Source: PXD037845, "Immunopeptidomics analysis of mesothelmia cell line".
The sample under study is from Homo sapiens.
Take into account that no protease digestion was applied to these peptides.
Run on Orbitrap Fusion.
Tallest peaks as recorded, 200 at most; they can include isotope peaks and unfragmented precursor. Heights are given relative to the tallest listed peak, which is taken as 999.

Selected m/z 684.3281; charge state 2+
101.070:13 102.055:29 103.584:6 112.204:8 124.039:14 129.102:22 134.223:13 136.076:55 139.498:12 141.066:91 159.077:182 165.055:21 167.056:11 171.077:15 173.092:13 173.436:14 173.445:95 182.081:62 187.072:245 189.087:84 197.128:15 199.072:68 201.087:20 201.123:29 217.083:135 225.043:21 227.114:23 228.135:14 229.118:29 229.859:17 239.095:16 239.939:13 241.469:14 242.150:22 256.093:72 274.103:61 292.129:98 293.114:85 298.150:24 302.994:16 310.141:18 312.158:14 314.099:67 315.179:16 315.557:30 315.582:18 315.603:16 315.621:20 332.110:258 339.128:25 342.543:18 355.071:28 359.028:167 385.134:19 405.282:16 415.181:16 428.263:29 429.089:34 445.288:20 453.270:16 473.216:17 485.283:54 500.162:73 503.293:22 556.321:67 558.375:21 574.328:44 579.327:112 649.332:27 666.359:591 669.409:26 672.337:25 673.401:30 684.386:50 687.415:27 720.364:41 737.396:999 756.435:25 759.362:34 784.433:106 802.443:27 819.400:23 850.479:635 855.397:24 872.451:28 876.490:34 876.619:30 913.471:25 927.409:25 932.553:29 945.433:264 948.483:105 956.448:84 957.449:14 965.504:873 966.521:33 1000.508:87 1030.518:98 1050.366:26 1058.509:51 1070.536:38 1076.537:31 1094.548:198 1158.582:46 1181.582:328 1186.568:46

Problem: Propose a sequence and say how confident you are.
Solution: GESEDLASRLQY
Confidence in the match: very high, 99%

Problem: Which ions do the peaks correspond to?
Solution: 737.396: y6+, 965.504: y8+, 850.479: y7+, 666.359: y5+, 1181.582: y10+, 945.433: b9+, 332.110: SED internal, 187.072: b2+, 1094.548: y9+, 159.077: a2+, 217.083: ES internal, 579.327: y4+, 948.483: y8-NH3+, 1030.518: a10+, 292.129: y2-H2O+, 293.114: y2-NH3+, 189.087: ES-CO internal, 500.162: b5-H2O+, 256.093: b3-H2O+, 199.072: ES-H2O internal, 314.099: SED-H2O internal, 182.081: y1+, 274.103: b3+, 136.076: imm Y, 485.283: SRLQ internal, 1058.509: b10+, 1186.568: b11+, 1158.582: a11+, 720.364: y6-NH3+, 1076.537: y9-H2O+, 201.123: DL-CO internal, 102.055: imm E, 428.263: LASR internal, 229.118: DL internal, 649.332: y5-NH3+, 927.409: b9-H2O+, 242.150: LQ internal, 385.134: b4-H2O+, 310.141: y2+, 473.216: b9++, 315.179: ASR internal, 101.070: imm Q

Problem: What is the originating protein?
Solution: Golgin subfamily A member 2 (GOLGA2, Q08379), residues 249 to 260.

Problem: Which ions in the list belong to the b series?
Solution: b2, b3, b9, b10 and b11.